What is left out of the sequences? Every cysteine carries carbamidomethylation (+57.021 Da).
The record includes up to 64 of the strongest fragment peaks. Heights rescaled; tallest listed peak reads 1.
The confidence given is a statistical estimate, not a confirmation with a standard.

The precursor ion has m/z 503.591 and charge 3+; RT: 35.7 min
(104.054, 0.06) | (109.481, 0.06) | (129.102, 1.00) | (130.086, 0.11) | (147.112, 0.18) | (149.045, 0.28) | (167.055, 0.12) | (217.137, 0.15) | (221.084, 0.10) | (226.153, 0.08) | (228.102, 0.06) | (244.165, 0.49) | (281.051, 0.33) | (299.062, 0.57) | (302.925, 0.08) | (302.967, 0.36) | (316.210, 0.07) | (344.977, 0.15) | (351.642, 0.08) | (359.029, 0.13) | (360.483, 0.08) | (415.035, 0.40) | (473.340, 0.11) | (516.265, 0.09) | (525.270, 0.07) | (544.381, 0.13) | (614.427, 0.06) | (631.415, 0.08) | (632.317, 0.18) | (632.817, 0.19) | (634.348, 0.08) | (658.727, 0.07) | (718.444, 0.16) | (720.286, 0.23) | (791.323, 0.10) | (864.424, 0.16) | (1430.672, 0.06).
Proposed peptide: KMDETDASSAVKVK [highly likely, 90%]
Modified residues: none
Formula: C62H109N17O24S
Monoisotopic mass: 1507.7552 Da
Cleavages seen: 6 of 13
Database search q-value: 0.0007
Source protein: TAR DNA-binding protein 43 (TARDBP, Q13148)
Residues: 84-97
Measured neutral mass: 1507.751 Da
Order not shown by the fragments: K1-D6, V11-V13
Ion assignments:
(104.054, 0.06) "imm M" | (109.481, 0.06) "n/a" | (129.102, 1.00) "y1-H2O" | (130.086, 0.11) "y1-NH3" | (147.112, 0.18) "y1" | (149.045, 0.28) "n/a" | (167.055, 0.12) "n/a" | (217.137, 0.15) "n/a" | (221.084, 0.10) "n/a" | (226.153, 0.08) "n/a" | (228.102, 0.06) "n/a" | (244.165, 0.49) "n/a" | (281.051, 0.33) "n/a" | (299.062, 0.57) "n/a" | (302.925, 0.08) "n/a" | (302.967, 0.36) "n/a" | (316.210, 0.07) "y6^2" | (344.977, 0.15) "n/a" | (351.642, 0.08) "b6-H2O^2" | (359.029, 0.13) "n/a" | (360.483, 0.08) "n/a" | (415.035, 0.40) "n/a" | (473.340, 0.11) "y4" | (516.265, 0.09) "n/a" | (525.270, 0.07) "n/a" | (544.381, 0.13) "y5" | (614.427, 0.06) "n/a" | (631.415, 0.08) "y6" | (632.317, 0.18) "n/a" | (632.817, 0.19) "n/a" | (634.348, 0.08) "n/a" | (658.727, 0.07) "n/a" | (718.444, 0.16) "y7" | (720.286, 0.23) "b6" | (791.323, 0.10) "b7" | (864.424, 0.16) "n/a" | (1430.672, 0.06) "n/a".

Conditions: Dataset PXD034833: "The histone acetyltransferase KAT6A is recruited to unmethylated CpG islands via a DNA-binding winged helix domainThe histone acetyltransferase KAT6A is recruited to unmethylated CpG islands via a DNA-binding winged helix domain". The material is from Homo sapiens. Affinity purification–mass spectrometry to identify interaction partners of the histone acetyltransferase KAT6A. FLAG-HA-tagged wild-type KAT6A, a winged helix WH1 KQ-AA DNA-binding mutant and a FLAG-HA-GFP control were stably expressed in HEK293 cells and immunoprecipitated, in biological triplicates. Sample details: strain: HEK293; material: cells; extract: FLAG immunoprecipitation. Digestion was done with trypsin. Spectra from Q Exactive HF, fragmentation method HCD.